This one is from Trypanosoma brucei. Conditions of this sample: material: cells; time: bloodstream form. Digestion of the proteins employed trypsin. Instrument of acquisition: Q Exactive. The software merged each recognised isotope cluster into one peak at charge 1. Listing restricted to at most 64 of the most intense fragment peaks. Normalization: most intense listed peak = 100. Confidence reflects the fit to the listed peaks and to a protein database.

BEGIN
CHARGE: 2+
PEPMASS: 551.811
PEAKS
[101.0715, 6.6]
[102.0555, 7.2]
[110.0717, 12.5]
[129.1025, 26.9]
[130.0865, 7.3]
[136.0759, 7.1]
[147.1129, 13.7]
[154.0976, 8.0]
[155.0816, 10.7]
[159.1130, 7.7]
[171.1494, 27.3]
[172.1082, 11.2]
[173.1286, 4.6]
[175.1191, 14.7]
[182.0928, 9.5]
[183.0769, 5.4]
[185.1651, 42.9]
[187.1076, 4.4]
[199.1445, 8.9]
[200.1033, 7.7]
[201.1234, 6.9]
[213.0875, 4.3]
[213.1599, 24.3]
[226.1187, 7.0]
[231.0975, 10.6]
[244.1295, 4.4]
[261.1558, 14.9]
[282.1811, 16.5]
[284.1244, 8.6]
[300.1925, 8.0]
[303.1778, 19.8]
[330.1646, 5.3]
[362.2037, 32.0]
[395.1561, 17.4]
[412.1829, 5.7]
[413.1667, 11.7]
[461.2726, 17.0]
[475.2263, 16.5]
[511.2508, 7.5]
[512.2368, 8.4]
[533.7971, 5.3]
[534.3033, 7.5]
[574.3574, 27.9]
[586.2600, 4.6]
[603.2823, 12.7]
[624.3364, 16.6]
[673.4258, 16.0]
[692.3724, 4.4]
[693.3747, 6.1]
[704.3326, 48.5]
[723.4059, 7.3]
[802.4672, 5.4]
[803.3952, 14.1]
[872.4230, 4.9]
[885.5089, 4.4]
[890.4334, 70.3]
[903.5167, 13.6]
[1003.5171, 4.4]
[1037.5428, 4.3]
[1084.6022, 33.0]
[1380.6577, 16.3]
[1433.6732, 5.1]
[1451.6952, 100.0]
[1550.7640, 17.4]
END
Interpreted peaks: y1 147.1129 | y2 261.1558 | y3 362.2037 | y4 461.2726 | y5 574.3574 | y6 673.4258 | y7 802.4672 | y8 903.5167 | b2 200.1033 | y1-H2O 129.1025 | y1-NH3 130.0865 | y2-NH3 244.1295 | y8-H2O 885.5089 | b2-H2O 182.0928 | b2-NH3 183.0769 | b3-NH3 284.1244 | b4-H2O 412.1829 | b4-NH3 413.1667 | b5-H2O 511.2508 | b5-NH3 512.2368 | b6-H2O 624.3364 | b7-H2O 723.4059 | a1 101.0715 | a2 172.1082 | int TEV 330.1646 | imm(E) 102.0555
ID: QATEVLVTNK
Reliability: firm
Modified residues: none
Monoisotopic mass: 1101.6030 Da
Bond coverage: 8 of 9
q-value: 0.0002
Source protein: Uncharacterized protein (Tb04.3I12.90, Q583G4)